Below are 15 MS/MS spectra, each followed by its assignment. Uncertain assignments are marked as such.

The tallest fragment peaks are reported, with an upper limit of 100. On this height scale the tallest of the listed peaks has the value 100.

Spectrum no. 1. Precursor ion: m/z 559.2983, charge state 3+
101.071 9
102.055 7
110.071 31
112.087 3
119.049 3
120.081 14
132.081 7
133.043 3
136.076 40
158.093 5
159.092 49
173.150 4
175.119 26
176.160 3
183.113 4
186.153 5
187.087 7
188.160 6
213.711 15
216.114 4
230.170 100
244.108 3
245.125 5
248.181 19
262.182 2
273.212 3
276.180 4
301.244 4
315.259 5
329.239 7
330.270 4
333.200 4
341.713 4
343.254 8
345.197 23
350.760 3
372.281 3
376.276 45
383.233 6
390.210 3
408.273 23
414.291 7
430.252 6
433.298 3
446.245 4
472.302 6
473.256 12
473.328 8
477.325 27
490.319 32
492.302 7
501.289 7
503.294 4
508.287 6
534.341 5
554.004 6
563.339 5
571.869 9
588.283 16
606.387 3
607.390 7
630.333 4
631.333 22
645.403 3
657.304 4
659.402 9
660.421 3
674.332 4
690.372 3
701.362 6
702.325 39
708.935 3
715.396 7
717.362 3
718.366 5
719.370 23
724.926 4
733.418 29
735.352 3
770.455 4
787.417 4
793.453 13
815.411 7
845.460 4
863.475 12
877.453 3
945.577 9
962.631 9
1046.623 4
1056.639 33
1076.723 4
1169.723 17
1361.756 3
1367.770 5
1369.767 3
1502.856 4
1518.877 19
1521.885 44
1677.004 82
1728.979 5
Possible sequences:
1. (tmt)-N(deam)QDNLQGWNK(tmt) | confident, 99%
Matched intensity: 32%
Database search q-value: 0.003
Protein match: UMP-CMP kinase (CMPK1, P30085)
Species: Homo sapiens
Ions assigned: y1 376.276 | y2 490.319 | y4 733.418 | b1 345.197 | b2 473.256 | b3 588.283 | b4 702.325 | b5 815.411 | a4 674.332 | a5 787.417 | imm. Q 101.071 | imm. W 159.092 | cleaved tag 230.170

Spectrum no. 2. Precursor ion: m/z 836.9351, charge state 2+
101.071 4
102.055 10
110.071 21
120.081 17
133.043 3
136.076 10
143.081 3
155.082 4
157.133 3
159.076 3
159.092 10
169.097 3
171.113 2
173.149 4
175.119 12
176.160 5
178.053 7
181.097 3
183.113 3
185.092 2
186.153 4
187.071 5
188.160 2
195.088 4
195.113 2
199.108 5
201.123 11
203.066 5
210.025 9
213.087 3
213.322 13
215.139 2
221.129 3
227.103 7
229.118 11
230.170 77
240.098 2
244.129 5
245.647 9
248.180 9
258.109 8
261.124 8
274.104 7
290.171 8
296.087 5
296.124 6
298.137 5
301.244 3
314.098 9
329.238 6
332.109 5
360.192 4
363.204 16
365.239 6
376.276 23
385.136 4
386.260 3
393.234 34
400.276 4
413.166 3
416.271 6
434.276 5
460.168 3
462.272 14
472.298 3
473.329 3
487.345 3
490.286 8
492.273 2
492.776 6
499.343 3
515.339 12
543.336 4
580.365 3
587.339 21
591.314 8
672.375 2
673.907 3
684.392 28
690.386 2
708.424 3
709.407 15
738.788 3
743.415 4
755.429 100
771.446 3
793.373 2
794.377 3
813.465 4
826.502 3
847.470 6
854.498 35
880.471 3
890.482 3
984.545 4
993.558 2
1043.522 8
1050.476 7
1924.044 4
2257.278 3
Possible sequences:
1. (tmt)-YPPPAVESDAADIV | tentative, 50%
Ions assigned: b1 393.234 | b2 490.286 | b3 587.339 | b4 684.392 | b5 755.429 | b6 854.498 | a1 365.239 | a6 826.502 | int(DAA) 258.109 | int(SDA) 274.104 | int(ESD-H2O) 314.098 | int(ESD) 332.109 | int(PPPA) 363.204 | int(PPPAV) 462.272 | int(PPPAVE) 591.314 | imm. E 102.055 | imm. Y 136.076 | cleaved tag 230.170

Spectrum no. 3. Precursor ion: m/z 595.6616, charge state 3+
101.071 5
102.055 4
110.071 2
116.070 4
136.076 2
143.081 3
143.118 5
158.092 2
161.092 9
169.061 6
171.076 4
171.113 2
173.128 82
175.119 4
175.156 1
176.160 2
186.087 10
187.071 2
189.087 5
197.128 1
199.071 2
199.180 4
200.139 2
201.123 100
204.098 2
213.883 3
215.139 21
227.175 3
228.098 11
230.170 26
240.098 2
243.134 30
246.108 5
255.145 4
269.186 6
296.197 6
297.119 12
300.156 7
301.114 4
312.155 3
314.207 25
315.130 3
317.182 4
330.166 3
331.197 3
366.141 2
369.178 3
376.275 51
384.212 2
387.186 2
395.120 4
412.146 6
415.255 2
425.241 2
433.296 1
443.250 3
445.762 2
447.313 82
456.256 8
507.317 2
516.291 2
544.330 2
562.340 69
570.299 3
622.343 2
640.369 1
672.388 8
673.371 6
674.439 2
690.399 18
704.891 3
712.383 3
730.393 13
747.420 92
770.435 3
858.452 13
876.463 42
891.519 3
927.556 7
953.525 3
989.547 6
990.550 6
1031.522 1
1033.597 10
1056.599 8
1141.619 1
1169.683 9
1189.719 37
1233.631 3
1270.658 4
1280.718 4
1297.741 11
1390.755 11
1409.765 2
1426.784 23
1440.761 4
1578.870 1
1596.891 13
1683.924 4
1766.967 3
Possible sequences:
1. TSGIEQLEK(tmt)NPSPR | fairly confident, 90%
Matched intensity: 17%
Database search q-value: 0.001
Protein match: Sulfotransferase 1B1 (SULT1B1, O43704)
Species: Homo sapiens
Ions assigned: y1 175.119 | y4 456.256 | y5 570.299 | y6 927.556 | y7 1056.599 | y8 1169.683 | y9 1297.741 | y11 2+ 770.435 | y12 1596.891 | y13 1683.924 | b2 189.087 | b3 246.108 | b11 1426.784 | y1-NH3 158.092 | y2-NH3 255.145 | y9-NH3 1280.718 | y9-H2O 2+ 640.369 | y12-H2O 1578.870 | b2-H2O 171.076 | b3-H2O 228.098 | b11-H2O 2+ 704.891 | a2 161.092 | imm. Q 101.071 | imm. E 102.055 | cleaved tag 230.170

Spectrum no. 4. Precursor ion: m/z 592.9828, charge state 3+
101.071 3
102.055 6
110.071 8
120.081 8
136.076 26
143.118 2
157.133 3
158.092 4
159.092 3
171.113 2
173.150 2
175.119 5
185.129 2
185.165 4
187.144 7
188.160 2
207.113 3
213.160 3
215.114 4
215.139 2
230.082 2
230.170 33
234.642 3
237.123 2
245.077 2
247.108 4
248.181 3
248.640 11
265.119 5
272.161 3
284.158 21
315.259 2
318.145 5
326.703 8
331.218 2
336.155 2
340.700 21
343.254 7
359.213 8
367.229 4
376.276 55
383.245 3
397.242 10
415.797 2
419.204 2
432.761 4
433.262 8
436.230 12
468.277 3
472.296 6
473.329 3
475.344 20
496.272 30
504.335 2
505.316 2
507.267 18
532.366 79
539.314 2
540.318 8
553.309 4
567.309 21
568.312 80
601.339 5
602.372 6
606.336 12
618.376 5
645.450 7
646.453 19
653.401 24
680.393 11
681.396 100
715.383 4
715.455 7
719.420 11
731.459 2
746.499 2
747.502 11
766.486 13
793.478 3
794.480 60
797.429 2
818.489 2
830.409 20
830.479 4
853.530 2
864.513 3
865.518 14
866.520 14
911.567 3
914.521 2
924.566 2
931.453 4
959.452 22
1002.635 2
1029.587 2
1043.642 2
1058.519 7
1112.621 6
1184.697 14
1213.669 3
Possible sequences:
1. (tmt)-IEENDEVLVAGFGR | fairly confident, 90%
Matched intensity: 18%
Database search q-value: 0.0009
Protein match: Small ribosomal subunit protein uS12 (RPS23, P62266)
Species: Homo sapiens
Ions assigned: y1 175.119 | y4 436.230 | y5 507.267 | y6 606.336 | y7 719.420 | y8 818.489 | b1 343.254 | b2 472.296 | b3 601.339 | b4 715.383 | b5 830.409 | b6 959.452 | b7 1058.519 | y1-NH3 158.092 | y2-NH3 215.114 | y4-NH3 419.204 | a1 315.259 | a6 931.453 | imm. E 102.055 | imm. F 120.081 | cleaved tag 230.170

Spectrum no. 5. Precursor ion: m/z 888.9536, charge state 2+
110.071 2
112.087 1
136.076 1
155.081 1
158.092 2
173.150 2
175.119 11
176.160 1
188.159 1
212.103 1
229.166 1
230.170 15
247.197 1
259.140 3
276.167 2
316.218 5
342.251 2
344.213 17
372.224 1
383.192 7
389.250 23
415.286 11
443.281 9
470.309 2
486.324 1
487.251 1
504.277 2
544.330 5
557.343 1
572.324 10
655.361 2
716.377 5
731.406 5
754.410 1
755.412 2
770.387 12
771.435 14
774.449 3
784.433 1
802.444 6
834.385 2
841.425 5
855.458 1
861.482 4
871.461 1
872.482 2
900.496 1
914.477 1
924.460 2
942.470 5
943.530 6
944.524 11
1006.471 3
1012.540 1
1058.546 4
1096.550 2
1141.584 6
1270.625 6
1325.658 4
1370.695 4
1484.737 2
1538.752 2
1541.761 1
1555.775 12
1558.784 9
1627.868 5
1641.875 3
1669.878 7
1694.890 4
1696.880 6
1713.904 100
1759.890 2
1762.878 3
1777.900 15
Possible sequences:
1. (tmt)-NVEM(ox)DATPGIDLTR | confident, 99%
Matched intensity: 44%
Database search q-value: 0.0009
Protein match: Keratin, type I cytoskeletal 13 (KRT13, P13646)
Species: Homo sapiens
Ions assigned: y1 175.119 | y2 276.167 | y3 389.250 | y4 504.277 | y7 771.435 | y8 872.482 | y10 1058.546 | b1 344.213 | b2 443.281 | b3 572.324 | b5 834.385 | b7 1006.471 | y1-NH3 158.092 | y2-NH3 259.140 | y3-NH3 372.224 | y4-NH3 487.251 | y7-NH3 754.410 | y8-NH3 855.458 | y11-CH4SO 1141.584 | y12-CH4SO 1270.625 | b4-CH4SO 655.361 | b5-CH4SO 770.387 | b6-CH4SO 841.425 | b7-CH4SO 942.470 | b9-CH4SO 1096.550 | a1 316.218 | a2 415.286 | a3 544.330 | int(PGID) 383.192 | imm. R-NH3 112.087 | cleaved tag 230.170

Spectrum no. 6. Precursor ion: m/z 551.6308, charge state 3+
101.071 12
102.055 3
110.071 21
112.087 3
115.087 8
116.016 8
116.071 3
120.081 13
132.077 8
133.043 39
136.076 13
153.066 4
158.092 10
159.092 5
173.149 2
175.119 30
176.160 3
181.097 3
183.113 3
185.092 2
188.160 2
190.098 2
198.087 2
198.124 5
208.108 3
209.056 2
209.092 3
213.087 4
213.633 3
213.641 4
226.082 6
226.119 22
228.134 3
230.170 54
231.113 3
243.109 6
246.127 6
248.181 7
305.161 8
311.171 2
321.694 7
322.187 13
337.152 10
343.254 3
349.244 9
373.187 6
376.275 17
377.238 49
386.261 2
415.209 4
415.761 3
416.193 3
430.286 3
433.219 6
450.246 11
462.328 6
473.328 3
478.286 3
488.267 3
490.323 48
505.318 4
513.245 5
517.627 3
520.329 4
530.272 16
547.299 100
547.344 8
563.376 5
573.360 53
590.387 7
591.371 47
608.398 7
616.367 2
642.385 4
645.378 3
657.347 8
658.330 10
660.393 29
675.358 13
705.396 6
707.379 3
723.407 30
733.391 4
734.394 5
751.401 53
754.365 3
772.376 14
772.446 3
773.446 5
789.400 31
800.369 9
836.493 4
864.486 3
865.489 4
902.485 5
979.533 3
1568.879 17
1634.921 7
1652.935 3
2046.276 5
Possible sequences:
1. (tmt)-FLTC(cam)INQPQFR | confident, 99%
Matched intensity: 68%
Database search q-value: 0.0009
Protein match: Elongation factor 1-gamma (EEF1G, P26641)
Species: Homo sapiens
Ions assigned: y1 175.119 | y2 322.187 | y3 450.246 | y4 547.299 | y5 675.358 | y6 789.400 | y7 902.485 | b1 377.238 | b2 490.323 | b3 591.371 | b4 751.401 | b5 864.486 | y1-NH3 158.092 | y2-NH3 305.161 | y3-NH3 433.219 | y4-NH3 530.272 | y5-NH3 658.330 | y6-NH3 772.376 | b3-H2O 573.360 | b4-H2O 733.391 | a1 349.244 | a2 462.328 | a3 563.376 | a4 723.407 | a5 836.493 | int(QP-CO) 198.124 | int(QP) 226.119 | int(IN) 228.134 | int(NQ) 243.109 | int(PQF) 373.187 | imm. Q 101.071 | imm. R-NH3 112.087 | imm. F 120.081 | imm. C(cam) 133.043 | cleaved tag 230.170

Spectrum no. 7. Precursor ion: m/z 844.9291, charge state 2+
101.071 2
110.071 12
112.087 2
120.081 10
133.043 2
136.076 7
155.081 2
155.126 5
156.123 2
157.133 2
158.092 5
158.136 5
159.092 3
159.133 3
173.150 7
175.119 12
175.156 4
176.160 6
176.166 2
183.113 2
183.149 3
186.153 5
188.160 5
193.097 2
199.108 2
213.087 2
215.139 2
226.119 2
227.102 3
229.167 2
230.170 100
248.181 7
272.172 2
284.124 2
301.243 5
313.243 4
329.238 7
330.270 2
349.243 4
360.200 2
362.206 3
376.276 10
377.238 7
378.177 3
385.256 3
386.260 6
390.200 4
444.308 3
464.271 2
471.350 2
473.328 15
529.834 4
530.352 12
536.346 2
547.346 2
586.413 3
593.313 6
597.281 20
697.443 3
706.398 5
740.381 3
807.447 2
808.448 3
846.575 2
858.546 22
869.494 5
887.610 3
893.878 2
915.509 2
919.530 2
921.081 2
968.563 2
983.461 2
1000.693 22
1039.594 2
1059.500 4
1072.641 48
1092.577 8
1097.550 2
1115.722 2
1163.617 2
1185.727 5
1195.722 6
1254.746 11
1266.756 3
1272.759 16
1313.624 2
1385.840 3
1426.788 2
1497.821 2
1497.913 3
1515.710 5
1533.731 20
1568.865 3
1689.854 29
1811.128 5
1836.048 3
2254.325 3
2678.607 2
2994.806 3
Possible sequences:
1. (tmt)-FSELTLGN(deam)AMGYR | fairly confident, 90%
Matched intensity: 31%
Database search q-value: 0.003
Protein match: Potassium-transporting ATPase alpha chain 1 (ATP4A, P20648)
Species: Homo sapiens
Ions assigned: y1 175.119 | y5 597.281 | y9 983.461 | b1 377.238 | b2 464.271 | b3 593.313 | b4 706.398 | b5 807.447 | b8 1092.577 | b9 1163.617 | y1-NH3 158.092 | y3-NH3 378.177 | a1 349.243 | imm. R-NH3 112.087 | imm. F 120.081 | imm. Y 136.076 | cleaved tag 230.170

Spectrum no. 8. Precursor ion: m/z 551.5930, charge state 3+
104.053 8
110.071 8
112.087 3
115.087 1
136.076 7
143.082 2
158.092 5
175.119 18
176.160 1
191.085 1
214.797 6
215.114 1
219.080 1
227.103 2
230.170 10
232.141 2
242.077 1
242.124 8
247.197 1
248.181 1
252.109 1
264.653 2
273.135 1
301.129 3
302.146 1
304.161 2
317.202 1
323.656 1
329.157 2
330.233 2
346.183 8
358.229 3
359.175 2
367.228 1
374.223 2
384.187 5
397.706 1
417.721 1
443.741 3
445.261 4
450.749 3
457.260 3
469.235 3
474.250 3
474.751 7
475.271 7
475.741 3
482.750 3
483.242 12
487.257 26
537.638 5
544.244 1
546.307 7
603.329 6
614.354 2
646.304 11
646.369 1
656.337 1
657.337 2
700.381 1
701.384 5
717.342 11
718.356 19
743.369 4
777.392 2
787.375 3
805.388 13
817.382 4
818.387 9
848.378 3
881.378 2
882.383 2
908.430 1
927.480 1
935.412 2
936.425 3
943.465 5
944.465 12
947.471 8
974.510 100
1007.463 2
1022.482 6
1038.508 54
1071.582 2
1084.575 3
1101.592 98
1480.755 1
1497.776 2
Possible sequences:
1. (tmt)-SGTAGDSMAYHNGR | confident, 99%
Matched intensity: 31%
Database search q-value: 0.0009
Protein match: Tenascin (TNC, P24821)
Species: Homo sapiens
Ions assigned: y1 175.119 | y2 232.141 | y3 346.183 | y4 483.242 | y4 2+ 242.124 | y5 646.304 | y5 2+ 323.656 | y6 717.342 | y6 2+ 359.175 | y7 848.378 | y8 935.412 | b1 317.202 | b2 374.223 | b3 475.271 | b4 546.307 | b5 603.329 | b6 718.356 | b7 805.388 | b8 936.425 | b9 1007.463 | y1-NH3 158.092 | y2-NH3 215.114 | y3-NH3 329.157 | b3-H2O 457.260 | b7-H2O 787.375 | a7 777.392 | a8 908.430 | imm. M 104.053 | imm. H 110.071 | imm. R-NH3 112.087 | imm. Y 136.076 | cleaved tag 230.170

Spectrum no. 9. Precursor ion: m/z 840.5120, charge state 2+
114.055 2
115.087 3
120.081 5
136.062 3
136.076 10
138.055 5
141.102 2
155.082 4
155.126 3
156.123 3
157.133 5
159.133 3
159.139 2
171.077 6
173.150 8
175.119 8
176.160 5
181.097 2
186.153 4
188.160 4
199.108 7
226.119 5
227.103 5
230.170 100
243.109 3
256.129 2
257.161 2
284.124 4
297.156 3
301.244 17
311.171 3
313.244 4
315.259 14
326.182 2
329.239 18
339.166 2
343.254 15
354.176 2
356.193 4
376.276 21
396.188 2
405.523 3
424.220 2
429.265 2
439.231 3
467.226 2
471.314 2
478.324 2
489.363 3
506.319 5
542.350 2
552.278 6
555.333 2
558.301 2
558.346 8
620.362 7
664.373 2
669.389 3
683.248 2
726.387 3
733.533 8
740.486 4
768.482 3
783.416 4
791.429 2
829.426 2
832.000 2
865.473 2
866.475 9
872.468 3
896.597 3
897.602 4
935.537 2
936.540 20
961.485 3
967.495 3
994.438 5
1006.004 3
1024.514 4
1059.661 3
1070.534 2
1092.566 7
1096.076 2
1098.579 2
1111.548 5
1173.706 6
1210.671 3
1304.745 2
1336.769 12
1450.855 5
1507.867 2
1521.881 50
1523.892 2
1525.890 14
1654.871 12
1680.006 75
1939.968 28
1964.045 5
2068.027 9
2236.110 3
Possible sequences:
1. (tmt)-IYNYYK(tmt)K(tmt) as its M+1 isotope | fairly confident, 85%
Matched intensity: 29%
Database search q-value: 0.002
Protein match: Transaldolase (TALDO1, P37837)
Species: Homo sapiens
Ions assigned: y1 376.276 | y2 733.533 | y3 896.597 | y4 1059.661 | y5 1173.706 | y6 1336.769 | b1 343.254 | b2 506.319 | b3 620.362 | a1 315.259 | a2 478.324 | imm. Y 136.076 | cleaved tag 230.170 | y3 M+1 897.602

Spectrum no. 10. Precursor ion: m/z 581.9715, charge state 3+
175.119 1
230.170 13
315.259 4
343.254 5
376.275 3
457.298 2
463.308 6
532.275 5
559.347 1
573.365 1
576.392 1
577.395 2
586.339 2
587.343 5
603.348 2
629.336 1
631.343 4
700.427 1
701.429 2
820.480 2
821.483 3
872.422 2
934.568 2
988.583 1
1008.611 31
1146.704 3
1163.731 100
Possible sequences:
1. (tmt)-MGNVLQGGEGQAPTR | fairly confident, 90%
Matched intensity: 14%
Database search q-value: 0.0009
Protein match: Acetyl-CoA acetyltransferase, mitochondrial (ACAT1, P24752)
Species: Homo sapiens
Ions assigned: y1 175.119 | y6 629.336 | y9 872.422 | b3 532.275 | b4 631.343 | a4 603.348 | cleaved tag 230.170

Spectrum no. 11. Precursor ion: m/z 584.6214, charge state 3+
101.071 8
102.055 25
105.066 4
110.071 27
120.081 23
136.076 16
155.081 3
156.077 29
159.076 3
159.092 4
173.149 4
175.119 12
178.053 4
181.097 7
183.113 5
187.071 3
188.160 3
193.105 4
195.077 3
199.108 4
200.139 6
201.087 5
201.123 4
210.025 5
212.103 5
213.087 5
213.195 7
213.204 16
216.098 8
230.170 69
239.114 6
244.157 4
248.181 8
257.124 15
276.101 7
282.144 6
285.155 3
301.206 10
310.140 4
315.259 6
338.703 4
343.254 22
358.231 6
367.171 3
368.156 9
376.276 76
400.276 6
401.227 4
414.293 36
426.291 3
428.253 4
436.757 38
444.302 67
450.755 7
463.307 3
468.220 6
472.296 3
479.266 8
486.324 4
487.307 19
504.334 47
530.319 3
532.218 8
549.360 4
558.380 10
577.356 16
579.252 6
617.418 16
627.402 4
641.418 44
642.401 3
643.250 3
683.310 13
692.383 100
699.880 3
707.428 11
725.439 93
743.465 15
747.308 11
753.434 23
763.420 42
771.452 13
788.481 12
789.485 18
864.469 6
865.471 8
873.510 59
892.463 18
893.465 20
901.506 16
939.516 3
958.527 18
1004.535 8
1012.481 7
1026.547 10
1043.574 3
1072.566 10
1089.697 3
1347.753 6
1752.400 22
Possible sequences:
1. (tmt)-ALYDAELSQM(ox)QTH | confident, 99%
Matched intensity: 35%
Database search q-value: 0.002
Ions assigned: y1 156.077 | y2 257.124 | y4 532.218 | y6 747.308 | b1 301.206 | b2 414.293 | b3 577.356 | b4 692.383 | b5 763.420 | b6 892.463 | y2-H2O 239.114 | y3-H2O 367.171 | y3-NH3 368.156 | y4-CH4SO 468.220 | y5-NH3 643.250 | y6-CH4SO 683.310 | y10-H2O 2+ 579.252 | a3 549.360 | a6 864.469 | imm. Q 101.071 | imm. E 102.055 | imm. H 110.071 | imm. Y 136.076 | cleaved tag 230.170 | b6 M+1 893.465

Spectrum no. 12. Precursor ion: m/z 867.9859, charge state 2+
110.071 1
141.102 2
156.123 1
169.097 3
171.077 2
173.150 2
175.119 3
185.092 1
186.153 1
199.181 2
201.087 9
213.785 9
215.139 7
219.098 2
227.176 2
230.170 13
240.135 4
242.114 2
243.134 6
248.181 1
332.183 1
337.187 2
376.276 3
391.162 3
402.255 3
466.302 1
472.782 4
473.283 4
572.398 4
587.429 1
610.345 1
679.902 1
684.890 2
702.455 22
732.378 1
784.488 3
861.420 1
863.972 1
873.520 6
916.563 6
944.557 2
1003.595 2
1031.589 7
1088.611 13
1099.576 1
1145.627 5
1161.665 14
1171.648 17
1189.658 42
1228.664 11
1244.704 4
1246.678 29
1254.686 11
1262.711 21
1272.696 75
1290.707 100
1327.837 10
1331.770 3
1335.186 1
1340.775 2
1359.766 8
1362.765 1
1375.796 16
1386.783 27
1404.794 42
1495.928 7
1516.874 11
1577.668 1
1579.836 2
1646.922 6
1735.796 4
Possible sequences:
1. (tmt)-K(tmt)DGNASGTTLLEA | confident, 99%
Matched intensity: 60%
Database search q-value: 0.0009
Ions assigned: y2 219.098 | y3 332.183 | b1 587.429 | b2 702.455 | b4 873.520 | b5 944.557 | b6 1031.589 | b7 1088.611 | b8 1189.658 | b9 1290.707 | b11 1516.874 | y2-H2O 201.087 | b8-H2O 1171.648 | b9-H2O 1272.696 | a5 916.563 | a6 1003.595 | a8 1161.665 | a9 1262.711 | int(LL-CO) 199.181 | int(TL) 215.139 | int(LL) 227.176 | int(LE) 243.134 | cleaved tag 230.170

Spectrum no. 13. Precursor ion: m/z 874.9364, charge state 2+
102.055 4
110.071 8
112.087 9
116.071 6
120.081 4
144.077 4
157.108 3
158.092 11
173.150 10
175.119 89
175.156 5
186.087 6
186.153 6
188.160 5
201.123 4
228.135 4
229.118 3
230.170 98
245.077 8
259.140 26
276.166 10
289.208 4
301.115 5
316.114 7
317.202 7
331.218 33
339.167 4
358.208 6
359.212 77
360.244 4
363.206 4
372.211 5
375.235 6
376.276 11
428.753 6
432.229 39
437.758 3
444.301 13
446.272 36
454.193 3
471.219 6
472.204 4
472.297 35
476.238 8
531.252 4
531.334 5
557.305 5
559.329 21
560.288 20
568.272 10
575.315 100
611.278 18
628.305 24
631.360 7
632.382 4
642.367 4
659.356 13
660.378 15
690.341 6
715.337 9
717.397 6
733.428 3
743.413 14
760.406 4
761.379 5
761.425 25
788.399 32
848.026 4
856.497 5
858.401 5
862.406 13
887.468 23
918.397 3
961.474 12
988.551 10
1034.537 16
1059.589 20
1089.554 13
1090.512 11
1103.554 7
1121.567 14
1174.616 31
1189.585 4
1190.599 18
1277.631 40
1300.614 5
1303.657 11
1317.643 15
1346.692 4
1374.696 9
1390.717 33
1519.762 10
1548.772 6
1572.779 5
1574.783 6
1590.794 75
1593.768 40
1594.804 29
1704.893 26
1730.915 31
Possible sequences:
1. (tmt)-SDQVEVFSPPGSDR | confident, 99%
Matched intensity: 34%
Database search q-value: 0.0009
Protein match: Collagen alpha-2(VI) chain (COL6A2, P12110)
Species: Homo sapiens
Ions assigned: y1 175.119 | y5 531.252 | y6 628.305 | y7 715.337 | y8 862.406 | y9 961.474 | y10 1090.512 | y11 1189.585 | y12 1317.643 | b1 317.202 | b2 432.229 | b3 560.288 | b4 659.356 | b5 788.399 | b6 887.468 | b7 1034.537 | b8 1121.567 | y1-H2O 157.108 | y1-NH3 158.092 | y6-NH3 611.278 | y12-NH3 1300.614 | b8-H2O 1103.554 | a1 289.208 | a4 631.360 | a5 760.406 | int(SPPG) 339.167 | int(PPGSD) 454.193 | int(DQVE) 472.204 | imm. E 102.055 | imm. R-NH3 112.087 | imm. F 120.081 | cleaved tag 230.170

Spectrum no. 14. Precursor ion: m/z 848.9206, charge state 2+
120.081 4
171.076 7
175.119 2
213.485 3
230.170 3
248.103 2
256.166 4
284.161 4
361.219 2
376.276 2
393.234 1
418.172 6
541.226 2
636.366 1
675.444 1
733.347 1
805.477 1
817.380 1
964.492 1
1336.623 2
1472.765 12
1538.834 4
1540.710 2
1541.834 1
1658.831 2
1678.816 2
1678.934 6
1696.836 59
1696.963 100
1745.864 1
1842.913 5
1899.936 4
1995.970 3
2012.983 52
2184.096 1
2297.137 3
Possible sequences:
1. (tmt)-FSNLASDEQDSVR | tentative, 60%
Ions assigned: y1 175.119 | y3 361.219 | y6 733.347 | b7 964.492 | b10 1336.623 | prec 1696.836 | imm. F 120.081 | cleaved tag 230.170

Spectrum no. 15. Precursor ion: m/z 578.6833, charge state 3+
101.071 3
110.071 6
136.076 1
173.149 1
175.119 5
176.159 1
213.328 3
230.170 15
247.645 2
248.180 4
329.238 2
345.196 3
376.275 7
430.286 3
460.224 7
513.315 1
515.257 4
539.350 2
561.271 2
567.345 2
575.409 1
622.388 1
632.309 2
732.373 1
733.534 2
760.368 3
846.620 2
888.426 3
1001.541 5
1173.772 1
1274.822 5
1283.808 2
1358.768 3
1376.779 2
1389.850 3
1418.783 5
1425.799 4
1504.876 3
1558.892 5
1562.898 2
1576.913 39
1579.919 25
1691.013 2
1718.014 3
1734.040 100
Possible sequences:
1. (tmt)-DN(deam)TAQQIK(tmt)K(tmt) | fairly confident, 90%
Matched intensity: 54%
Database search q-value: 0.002
Protein match: Serpin B3 (SERPINB3, P29508)
Species: Homo sapiens
Ions assigned: y1 376.275 | y2 733.534 | y3 846.620 | y6 1173.772 | y7 1274.822 | y8 1389.850 | b1 345.196 | b2 460.224 | b3 561.271 | b4 632.309 | b5 760.368 | b6 888.426 | b8 1358.768 | a5 732.373 | prec 1734.040 | imm. Q 101.071 | cleaved tag 230.170

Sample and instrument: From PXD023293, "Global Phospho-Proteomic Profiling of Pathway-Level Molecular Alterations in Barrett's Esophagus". Sample source (organism): Homo sapiens. Protease for the digest: trypsin. Acquired on Q Exactive HF-X. Note that fragments of known charge are reported as if singly charged.